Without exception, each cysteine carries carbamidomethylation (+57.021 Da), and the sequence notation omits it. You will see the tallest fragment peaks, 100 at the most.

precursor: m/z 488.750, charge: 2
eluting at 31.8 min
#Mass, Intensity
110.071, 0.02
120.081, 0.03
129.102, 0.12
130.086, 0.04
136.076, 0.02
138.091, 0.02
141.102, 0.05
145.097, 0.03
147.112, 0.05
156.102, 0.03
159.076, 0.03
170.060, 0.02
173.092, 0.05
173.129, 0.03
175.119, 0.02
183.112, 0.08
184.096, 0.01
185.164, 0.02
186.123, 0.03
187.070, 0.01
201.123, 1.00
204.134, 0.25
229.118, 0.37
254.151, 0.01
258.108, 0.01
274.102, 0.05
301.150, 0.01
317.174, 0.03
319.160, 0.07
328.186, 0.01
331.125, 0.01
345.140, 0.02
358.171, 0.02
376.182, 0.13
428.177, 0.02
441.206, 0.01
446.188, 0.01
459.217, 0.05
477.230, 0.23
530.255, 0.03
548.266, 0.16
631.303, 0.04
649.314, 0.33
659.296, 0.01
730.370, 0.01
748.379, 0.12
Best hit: DLVTATGDGK [high, 99%]
Intensity explained: 87%
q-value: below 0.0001
Measured neutral mass: 975.485 Da
Matched peaks:
147.112,y1
204.134,y2
319.160,y3
376.182,y4
477.230,y5
548.266,y6
649.314,y7
748.379,y8
229.118,b2
328.186,b3
129.102,y1-H2O
130.086,y1-NH3
186.123,y2-H2O
301.150,y3-H2O
358.171,y4-H2O
459.217,y5-H2O
530.255,y6-H2O
631.303,y7-H2O
730.370,y8-H2O
201.123,a2
145.097,internal TA-CO
159.076,internal TG
173.092,internal TA
274.102,internal TGD
331.125,internal TGDG
345.140,internal ATGD

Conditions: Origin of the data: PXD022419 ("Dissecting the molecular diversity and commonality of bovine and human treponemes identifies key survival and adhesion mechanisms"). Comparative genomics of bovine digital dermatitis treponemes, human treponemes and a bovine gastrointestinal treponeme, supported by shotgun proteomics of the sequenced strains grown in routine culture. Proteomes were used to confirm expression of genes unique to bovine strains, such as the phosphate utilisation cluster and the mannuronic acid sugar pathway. Sample details: material: cell pellet. Cleavage enzyme: trypsin. Which instrument? Q Exactive.